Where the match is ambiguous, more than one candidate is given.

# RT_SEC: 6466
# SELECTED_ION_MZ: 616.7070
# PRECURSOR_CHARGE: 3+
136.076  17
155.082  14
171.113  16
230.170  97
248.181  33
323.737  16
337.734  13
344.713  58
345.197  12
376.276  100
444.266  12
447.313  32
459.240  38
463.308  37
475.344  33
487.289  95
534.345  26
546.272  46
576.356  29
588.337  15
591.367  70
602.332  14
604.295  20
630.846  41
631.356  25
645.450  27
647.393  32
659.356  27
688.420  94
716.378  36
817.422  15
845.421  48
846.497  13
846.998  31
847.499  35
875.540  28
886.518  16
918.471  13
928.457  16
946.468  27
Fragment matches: 376.28 [y1]; 475.34 [y2]; 645.45 [y4]; 875.54 [y6]; 337.73 [b2++]; 487.29 [b5++]; 602.33 [b7++]; 630.85 [b8++]; 230.17 [whole tag]
Assignment: (+229.16)-K(+229.16)SPSDTEGLVK(+229.16)
Probability: 99%
Modified residues: a TMT 6/10/11-plex tag on the N-terminus, a TMT 6/10/11-plex tag on K1 and a TMT 6/10/11-plex tag on K11
Elemental formula: C73[13C]12H145N16[15N]3O25
Theoretical neutral mass: 1847.0973 Da
Explained intensity: 33%
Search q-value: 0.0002
Measured neutral mass: 1847.099 Da

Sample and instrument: Sample source (organism): Homo sapiens. Experimental condition: material: lung tissue; clinical group: never-smoker lung adenocarcinoma without EGFR or ALK alteration; extract: tryptic peptides, high-pH reversed-phase fraction, global proteome; fraction: 1. Proteins were subjected to digestion with trypsin. These are HCD spectra acquired on Q Exactive.